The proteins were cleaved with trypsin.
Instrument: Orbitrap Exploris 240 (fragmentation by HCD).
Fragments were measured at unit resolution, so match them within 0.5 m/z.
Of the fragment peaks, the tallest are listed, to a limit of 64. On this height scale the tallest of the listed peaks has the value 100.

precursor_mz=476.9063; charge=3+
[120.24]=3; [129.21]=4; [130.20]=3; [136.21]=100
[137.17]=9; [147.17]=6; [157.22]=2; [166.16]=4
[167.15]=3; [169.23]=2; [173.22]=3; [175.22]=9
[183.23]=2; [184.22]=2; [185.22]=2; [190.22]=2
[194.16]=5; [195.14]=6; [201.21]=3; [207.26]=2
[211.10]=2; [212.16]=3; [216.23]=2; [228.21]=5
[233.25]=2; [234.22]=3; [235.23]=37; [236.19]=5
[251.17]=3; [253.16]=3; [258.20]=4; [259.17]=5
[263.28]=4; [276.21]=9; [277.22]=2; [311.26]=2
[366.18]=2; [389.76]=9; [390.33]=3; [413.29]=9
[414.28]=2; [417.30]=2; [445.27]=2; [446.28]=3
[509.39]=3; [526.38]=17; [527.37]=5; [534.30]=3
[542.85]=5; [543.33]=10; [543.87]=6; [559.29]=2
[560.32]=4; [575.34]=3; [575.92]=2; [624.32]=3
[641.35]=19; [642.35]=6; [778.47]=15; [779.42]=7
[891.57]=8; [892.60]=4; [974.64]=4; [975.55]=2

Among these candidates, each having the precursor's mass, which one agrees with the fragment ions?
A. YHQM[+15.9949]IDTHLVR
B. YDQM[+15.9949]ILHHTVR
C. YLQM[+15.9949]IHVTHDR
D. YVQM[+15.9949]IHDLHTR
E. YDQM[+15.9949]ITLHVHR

Choice D (YVQM[+15.9949]IHDLHTR).

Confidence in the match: near certain, 99%
Peak assignments:
- Imm-Y, 136.21
- y1-H2O, 157.22
- y1, 175.22
- a2, 235.23
- y2-H2O, 258.20
- y2-NH3, 259.17
- b2, 263.28
- y2, 276.21
- y6++ or y9+++, 389.76
- y3, 413.29
- y3 isotope, 414.28
- y7++, 446.28
- y4, 526.38
- y4 isotope, 527.37
- y5, 641.35
- y5 isotope, 642.35
- y6, 778.47
- y6 isotope, 779.42
- y7, 891.57
- y7 isotope, 892.60